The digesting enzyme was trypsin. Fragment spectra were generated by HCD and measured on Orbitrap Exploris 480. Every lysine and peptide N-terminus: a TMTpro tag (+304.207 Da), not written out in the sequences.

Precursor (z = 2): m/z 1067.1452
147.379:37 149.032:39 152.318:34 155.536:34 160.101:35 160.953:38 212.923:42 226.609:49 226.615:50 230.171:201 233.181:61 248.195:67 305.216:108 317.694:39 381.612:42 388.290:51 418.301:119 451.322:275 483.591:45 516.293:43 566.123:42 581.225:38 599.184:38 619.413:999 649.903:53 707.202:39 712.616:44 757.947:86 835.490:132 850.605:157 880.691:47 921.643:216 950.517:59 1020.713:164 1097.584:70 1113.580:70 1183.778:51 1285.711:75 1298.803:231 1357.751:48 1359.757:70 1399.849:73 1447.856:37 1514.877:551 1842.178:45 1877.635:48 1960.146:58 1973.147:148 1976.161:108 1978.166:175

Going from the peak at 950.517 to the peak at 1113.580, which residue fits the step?
Peak-to-peak difference 163.063; matches tyrosine (Y), residue mass 163.063.

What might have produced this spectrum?
IKAVYDTDPAK (0.99)

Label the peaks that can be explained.
ion	m/z
cleaved tag	305.22
b1+	418.30
y1+	451.32
y3+	619.41
b6++	649.90
b8++	757.95
y5+	835.49
b2+	850.61
b3+	921.64
y6+	950.52
b4+	1020.71
y7+	1113.58
b5+	1183.78
b6+	1298.80
b7+	1399.85
b8+	1514.88